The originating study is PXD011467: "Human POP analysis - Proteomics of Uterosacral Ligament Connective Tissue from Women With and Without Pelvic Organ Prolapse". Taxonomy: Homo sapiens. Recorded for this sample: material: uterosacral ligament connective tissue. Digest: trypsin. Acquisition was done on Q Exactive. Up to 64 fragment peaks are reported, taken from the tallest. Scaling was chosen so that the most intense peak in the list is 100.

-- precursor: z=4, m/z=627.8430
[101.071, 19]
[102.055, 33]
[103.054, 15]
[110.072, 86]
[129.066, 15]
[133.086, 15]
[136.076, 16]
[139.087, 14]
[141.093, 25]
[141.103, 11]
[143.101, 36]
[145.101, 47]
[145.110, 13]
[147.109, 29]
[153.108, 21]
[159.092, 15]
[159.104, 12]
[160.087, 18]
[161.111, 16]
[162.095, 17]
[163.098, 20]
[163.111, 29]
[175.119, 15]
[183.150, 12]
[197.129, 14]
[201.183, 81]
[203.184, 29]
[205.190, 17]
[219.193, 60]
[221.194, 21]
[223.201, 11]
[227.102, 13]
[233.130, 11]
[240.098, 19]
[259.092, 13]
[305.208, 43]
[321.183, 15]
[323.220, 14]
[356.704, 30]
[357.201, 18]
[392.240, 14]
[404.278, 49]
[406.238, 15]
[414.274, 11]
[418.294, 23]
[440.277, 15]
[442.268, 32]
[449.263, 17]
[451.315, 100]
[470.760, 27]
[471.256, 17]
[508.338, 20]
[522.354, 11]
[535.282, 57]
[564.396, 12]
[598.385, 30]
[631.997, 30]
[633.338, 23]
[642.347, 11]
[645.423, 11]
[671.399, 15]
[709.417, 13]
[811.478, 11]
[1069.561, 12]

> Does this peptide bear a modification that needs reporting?
Yes. Modification entry: an iTRAQ 8-plex tag on the N-terminus and an iTRAQ 8-plex tag on K16.

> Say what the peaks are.
  451.315 y1 +K[iTRAQ8plex]
  598.385 y2 +F
  442.268 b1 +[iTRAQ8plex]-H
  321.183 b3 2+ +AQ
  356.704 b4 2+ +A
  811.478 b5 +V
  406.238 b5 2+
  470.760 b6 2+ +E
  1069.561 b7 +E
  535.282 b7 2+
  642.347 b9 2+ +LT
  709.417 y3-NH3
  633.338 b9-H2O 2+
  414.274 a1
  101.071 immonium Q
  102.055 immonium E
  110.072 immonium H

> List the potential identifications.
#1 [iTRAQ8plex]-HAQAVEELTEQLEQFK[iTRAQ8plex], probability 99%

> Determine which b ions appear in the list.
b1, b3, b4, b5, b6, b7 and b9.

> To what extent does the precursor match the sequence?
Theory gives m/z 627.8443; the error is then -2.1 ppm.

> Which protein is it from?
Myosin-11 (MYH11, P35749), residues 1201 to 1216.

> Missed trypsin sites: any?
No.